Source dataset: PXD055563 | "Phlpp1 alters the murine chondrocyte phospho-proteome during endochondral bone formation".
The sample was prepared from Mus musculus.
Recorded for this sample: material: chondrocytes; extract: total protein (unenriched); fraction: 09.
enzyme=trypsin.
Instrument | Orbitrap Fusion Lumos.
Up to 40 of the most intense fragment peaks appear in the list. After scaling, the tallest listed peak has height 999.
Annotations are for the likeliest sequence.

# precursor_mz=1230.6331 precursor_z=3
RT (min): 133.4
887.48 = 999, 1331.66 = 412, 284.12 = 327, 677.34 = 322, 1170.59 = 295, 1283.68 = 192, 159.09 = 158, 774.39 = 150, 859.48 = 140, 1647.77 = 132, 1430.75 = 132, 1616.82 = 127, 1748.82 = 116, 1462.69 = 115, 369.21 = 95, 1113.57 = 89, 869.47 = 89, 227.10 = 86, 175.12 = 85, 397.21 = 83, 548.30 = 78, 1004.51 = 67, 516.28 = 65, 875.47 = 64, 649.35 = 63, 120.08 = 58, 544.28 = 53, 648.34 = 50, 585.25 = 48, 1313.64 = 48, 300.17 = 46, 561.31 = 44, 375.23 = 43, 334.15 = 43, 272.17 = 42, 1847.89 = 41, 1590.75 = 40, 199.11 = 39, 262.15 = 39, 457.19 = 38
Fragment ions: {"y1 +R": 175.12, "y2 +S": 262.15, "y3 +L": 375.23, "y4 +W": 561.31, "y5 +S": 648.34, "y7 +QV": 875.47, "y8 +E": 1004.51, "y11 +PTE": 1331.66, "y12 +M": 1462.69, "y13 +Q": 1590.75, "y14 +G": 1647.77, "y15 +T": 1748.82, "y16 +V": 1847.89, "b3 +[TMTpro]-GGE": 548.30, "b4 +E": 677.34, "b5 +P": 774.39, "b6 +L": 887.48, "b8 +PE": 1113.57, "b9 +G": 1170.59, "b10 +L": 1283.68, "b11 +F": 1430.75, "b12 +W": 1616.82, "y11-H2O": 1313.64, "b6-H2O": 869.47, "a4": 649.35, "a6": 859.48, "internal PT": 199.11, "internal EP": 227.10, "internal WL-CO": 272.17, "internal PEG": 284.12, "internal WL": 300.17, "internal FW": 334.15, "internal LPEG": 397.21, "internal PTEE": 457.19, "internal PEGLF": 544.28, "internal PTEEQ": 585.25, "imm F": 120.08, "imm W": 159.09}
Best candidate: [TMTpro]-GGEEPLPEGLFWLLVTGQMPTEEQVSWLSR (confidence 0.99)
PTMs: a TMTpro tag on the N-terminus
Molecular formula: C162[13C]7H258N38[15N]2O50S
Error: +0.1 ppm
Cleavages seen: 22 of 29
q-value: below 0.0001
Source protein: Citrate synthase, mitochondrial (Cs, Q9CZU6)
Residues: 110-139
Species: Mus musculus
Observed mass: 3688.877 Da
Order taken from the database: G1-E3, P7-E8, P20-E22, Q24-V25